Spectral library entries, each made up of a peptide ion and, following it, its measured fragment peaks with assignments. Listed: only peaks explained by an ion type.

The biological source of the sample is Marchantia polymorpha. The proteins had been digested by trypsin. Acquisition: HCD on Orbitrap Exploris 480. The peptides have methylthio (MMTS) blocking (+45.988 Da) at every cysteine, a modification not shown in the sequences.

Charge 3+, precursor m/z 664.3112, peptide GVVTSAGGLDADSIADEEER
129.102	277	a2
141.066	33	int. SA-H2O
143.118	41	int. GL-CO
157.097	165	b2
158.092	43	y1-NH3
159.076	48	int. SA
171.113	46	int. GL
173.128	116	int. VT-CO
175.119	180	y1
183.113	29	int. VT-H2O
186.087	41	int. AGG
187.072	76	int. DA
201.123	129	int. VT
256.165	82	b3
273.119	31	int. SAGG
287.135	27	y2-NH3
302.097	27	int. DAD
304.161	144	y2
343.161	33	int. GGLD
357.213	60	b4
433.204	79	y3
497.271	29	b6-H2O
515.280	29	b6
544.236	45	y4-H2O
562.246	300	y4
677.273	400	y5
730.302	42	y6-H2O
748.310	999	y6
857.438	29	b10
861.394	167	y7
948.423	193	y8
1063.452	161	y9
1116.479	26	y10-H2O
1134.494	90	y10
1249.519	135	y11
1476.638	27	y14
Confidence in the match: confident

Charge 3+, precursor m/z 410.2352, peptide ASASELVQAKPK
129.102	649	y1-H2O
131.081	999	a2
141.066	381	b2-H2O
147.113	325	y1
159.076	908	b2
199.071	203	int. SE-H2O
200.103	147	int. QA
200.139	188	int. AK
217.081	396	int. SE
226.155	156	y2-H2O
228.133	123	int. VQ
244.165	759	y2
299.171	214	int. VQA
330.165	264	int. SEL
372.261	194	y3
392.256	148	y7(2+)
412.252	91	int. LVQA
443.296	189	y4
500.296	223	y9(2+)
554.329	218	y5-NH3
571.353	572	y5
670.424	461	y6
783.510	304	y7
999.586	123	y9
Confidence in the match: confident

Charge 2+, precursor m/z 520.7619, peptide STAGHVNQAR
161.092	274	a2
167.093	117	int. GH-CO
171.076	373	b2-H2O
175.118	130	y1
189.087	334	b2
195.088	239	int. GH
242.113	162	b3-H2O
266.124	194	int. AGH
362.695	621	y6(2+)
365.191	93	int. AGHV
391.206	349	y7(2+)
426.209	157	a5
426.725	676	y8(2+)
454.204	251	b5
471.232	89	y4-NH3
477.248	216	y9(2+)
488.256	796	y4
511.757	165	parent-H2O(2+)
587.326	999	y5
724.383	312	y6
781.404	740	y7
852.441	642	y8
Confidence in the match: confident

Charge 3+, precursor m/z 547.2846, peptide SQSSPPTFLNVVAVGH
120.081	999	Imm-F
156.077	620	y1
171.113	91	int. VA
186.123	153	int. NV-CO
195.087	109	y2-H2O
198.086	45	b2-H2O
199.071	62	b2-NH3
213.098	687	y2
214.118	98	int. NV
216.098	375	b2
228.134	85	int. LN
233.164	54	int. FL-CO
261.159	44	int. FL
275.138	124	a3
278.149	187	int. PPT-H2O
285.119	45	b3-H2O
296.160	134	int. PPT
303.130	59	b3
312.167	246	y3
313.188	73	int. NVV
327.202	44	int. LNV
372.151	57	b4-H2O
383.203	374	y4
384.224	90	int. NVVA
443.228	73	int. PPTF
482.270	466	y5
487.213	41	b5
556.313	63	int. PPTFL
581.340	94	y6
625.850	77	y12(2+)
667.304	138	b7-H2O
670.355	98	int. PPTFLN
685.316	87	b7
695.383	162	y7
814.373	110	b8-H2O
832.380	124	b8
Confidence in the match: confident